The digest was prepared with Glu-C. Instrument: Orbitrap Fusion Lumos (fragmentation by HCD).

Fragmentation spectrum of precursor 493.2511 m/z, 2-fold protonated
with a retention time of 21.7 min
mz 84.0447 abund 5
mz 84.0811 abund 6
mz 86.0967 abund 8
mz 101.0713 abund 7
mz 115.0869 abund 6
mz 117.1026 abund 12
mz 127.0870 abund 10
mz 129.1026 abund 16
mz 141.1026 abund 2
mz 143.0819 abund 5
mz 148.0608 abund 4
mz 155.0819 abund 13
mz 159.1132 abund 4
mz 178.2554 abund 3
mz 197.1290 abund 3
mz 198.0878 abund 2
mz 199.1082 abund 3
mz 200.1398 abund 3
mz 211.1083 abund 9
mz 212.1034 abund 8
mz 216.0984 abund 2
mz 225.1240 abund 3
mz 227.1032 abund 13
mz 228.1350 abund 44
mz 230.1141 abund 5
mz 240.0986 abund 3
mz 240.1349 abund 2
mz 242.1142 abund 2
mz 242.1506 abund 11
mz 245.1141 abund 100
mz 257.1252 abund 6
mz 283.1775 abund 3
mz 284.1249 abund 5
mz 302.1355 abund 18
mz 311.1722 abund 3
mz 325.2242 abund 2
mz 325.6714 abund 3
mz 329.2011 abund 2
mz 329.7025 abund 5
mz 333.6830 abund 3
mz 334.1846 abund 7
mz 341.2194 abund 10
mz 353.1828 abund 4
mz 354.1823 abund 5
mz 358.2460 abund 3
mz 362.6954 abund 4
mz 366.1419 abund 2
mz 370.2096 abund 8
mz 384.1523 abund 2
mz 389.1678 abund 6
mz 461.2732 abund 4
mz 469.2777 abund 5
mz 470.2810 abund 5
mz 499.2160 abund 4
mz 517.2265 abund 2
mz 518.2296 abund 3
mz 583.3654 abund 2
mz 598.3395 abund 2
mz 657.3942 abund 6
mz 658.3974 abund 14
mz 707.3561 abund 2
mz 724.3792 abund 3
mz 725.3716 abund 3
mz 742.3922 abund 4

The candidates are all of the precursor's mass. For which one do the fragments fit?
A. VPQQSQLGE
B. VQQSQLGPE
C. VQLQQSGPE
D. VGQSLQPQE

Chosen: C (VQLQQSGPE).

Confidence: 99%
Peak labels:
84.04 immonium E-H2O
86.10 immonium L/I
101.07 immonium Q
127.09 int. GP-CO
148.06 y1
155.08 int. GP
198.09 int. QS-H2O
200.14 a2
211.11 b2-NH3
216.10 int. QS
227.10 y2-H2O
228.14 b2
242.11 int. SGP
242.15 int. QL
245.11 y2
257.13 int. QQ
284.12 y3-H2O
302.14 y3
341.22 b3
370.21 int. QLQ
389.17 y4
469.28 b4
499.22 y5-H2O
517.23 y5